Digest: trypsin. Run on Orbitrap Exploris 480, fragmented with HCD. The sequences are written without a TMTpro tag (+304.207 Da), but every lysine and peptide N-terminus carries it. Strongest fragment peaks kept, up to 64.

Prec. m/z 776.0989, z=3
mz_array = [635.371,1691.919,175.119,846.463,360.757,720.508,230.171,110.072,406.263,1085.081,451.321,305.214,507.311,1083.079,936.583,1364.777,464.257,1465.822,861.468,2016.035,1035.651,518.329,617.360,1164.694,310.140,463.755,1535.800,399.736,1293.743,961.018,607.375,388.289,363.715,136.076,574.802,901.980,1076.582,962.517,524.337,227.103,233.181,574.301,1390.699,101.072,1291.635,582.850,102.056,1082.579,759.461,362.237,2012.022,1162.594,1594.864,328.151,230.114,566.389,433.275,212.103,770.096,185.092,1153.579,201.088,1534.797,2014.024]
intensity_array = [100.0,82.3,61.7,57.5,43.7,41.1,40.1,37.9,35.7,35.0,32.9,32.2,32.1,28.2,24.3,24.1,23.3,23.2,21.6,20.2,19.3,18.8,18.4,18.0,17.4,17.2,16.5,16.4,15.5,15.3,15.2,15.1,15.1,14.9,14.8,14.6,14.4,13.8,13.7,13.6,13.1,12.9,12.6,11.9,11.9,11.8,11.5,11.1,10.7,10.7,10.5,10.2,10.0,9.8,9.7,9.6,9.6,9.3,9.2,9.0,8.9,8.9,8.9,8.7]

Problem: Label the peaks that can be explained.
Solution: Q immonium at 101.072, E immonium at 102.056, y1 at 175.119, int. AE at 201.088, int. TQ-H2O at 212.103, int. PE at 227.103, int. TQ at 230.114, intact tag at 305.214, int. PET-H2O at 310.140, int. PET at 328.151, y3++ at 360.757, b1 at 406.263, b2 at 507.311, y6++ at 518.329, y7++ at 582.850, a3 at 607.375, b3-H2O at 617.360, b3 at 635.371, y3 at 720.508, parent-H2O+++ at 770.096, y12++ at 846.463, b5 at 861.468, y13-NH3++ at 901.980, y5 at 936.583, y14++ at 961.018, b6 at 962.517, y6 at 1035.651, b14++ at 1076.582, b8 at 1162.594, y7 at 1164.694, b9 at 1291.635, y8 at 1293.743, y9 at 1364.777, b10 at 1390.699, y10 at 1465.822, y11 at 1594.864, y12 at 1691.919

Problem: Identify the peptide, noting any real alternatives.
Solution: TTQPETAEEVTDLKR (prob. 99%)

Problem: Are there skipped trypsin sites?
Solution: Count: 1. Location: after K14.

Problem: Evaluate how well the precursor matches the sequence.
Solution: Since the calculated m/z is 776.0964, the error works out to +3.3 ppm.

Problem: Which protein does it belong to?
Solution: Shootin-1 (Shtn1, Q8K2Q9), residues 393 to 407.